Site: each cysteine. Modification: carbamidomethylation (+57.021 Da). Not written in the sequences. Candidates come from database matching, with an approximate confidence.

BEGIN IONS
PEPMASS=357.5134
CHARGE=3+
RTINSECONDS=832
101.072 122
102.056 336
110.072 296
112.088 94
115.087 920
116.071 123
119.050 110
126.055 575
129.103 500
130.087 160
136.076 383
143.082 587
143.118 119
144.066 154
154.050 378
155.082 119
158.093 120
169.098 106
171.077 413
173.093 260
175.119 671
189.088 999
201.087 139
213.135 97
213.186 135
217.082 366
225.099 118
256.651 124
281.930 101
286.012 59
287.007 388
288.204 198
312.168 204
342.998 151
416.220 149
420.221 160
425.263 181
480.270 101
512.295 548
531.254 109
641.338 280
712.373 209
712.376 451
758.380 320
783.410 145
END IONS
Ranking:
1. SEAAAESHLR (prob. 99%)
PTMs: none; Calculated mass: 1069.5152 Da; Error: +2.9 ppm; Bond coverage: 8 of 9; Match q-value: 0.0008; Order taken from the database: S1-E2
Peaks accounted for: imm E 102.056, imm H 110.072, imm R-NH3 112.088, y1-NH3 158.093, y1 175.119, a2 189.088, y3^2 213.135, b2 217.082, y4^2 256.651, y2 288.204, y5-H2O^2 312.168, y3 425.263, y4 512.295, y5 641.338, y6 712.373, y7 783.410

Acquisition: Biological source: Equus caballus. Recorded for this sample: material: superficial digital flexor tendon interfascicular matrix; time: 0-1 month. The digest was prepared with trypsin. For these measurements the instrument was Q Exactive.